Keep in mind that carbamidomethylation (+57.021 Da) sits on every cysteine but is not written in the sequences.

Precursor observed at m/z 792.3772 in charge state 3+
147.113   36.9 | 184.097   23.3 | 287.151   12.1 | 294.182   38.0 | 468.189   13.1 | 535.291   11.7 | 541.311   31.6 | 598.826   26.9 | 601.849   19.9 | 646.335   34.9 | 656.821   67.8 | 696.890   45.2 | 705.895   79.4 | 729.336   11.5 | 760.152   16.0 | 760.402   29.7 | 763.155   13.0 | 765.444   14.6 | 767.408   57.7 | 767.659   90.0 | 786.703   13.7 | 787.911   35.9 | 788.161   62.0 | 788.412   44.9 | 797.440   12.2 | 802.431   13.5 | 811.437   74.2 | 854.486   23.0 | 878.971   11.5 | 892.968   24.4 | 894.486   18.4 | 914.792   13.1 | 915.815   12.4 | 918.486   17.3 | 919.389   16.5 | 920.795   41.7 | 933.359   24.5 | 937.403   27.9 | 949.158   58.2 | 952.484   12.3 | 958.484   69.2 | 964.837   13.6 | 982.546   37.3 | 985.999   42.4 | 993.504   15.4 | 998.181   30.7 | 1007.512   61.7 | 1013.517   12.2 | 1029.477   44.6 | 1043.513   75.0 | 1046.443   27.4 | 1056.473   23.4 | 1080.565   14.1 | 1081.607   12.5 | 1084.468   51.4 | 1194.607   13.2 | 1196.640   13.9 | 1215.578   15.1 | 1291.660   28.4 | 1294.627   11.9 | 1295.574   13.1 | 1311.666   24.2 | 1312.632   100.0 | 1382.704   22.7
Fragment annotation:
* 147.11 = y1
* 765.44 = y6
* 894.49 = y7
* 1080.57 = y8
* 1194.61 = y9
* 1291.66 = y10
* 646.34 = y10++
* 937.40 = b8
* 1084.47 = b9
* 1295.57 = b11
* 919.39 = b8-H2O
* 1056.47 = a9
* 786.70 = p-NH3+++
Hits:
  RAQEYDSSFPNWEFARMIK | 0.90
Intensity explained: 15% | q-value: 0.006 | Observed mass: 2374.110 Da | Stretches of unproven order: R1-S8, F14-I18
Probably mixed in: QWTSMMEGLPSVATQEANMHK (3+, m/z 792.70): y6 729.34, y9 1029.48, y11 1215.58, y12 1312.63

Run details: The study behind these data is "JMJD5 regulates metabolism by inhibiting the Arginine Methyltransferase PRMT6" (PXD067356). The study covers Homo sapiens and Mus musculus. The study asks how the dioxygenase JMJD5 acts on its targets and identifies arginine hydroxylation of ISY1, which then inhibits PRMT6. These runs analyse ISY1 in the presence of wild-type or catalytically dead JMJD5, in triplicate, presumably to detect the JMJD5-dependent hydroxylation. Experimental condition: genotype: JMJD5 catalytically dead mutant. Cleaved with trypsin. MS instrument: Orbitrap Fusion Lumos | fragmentation: HCD.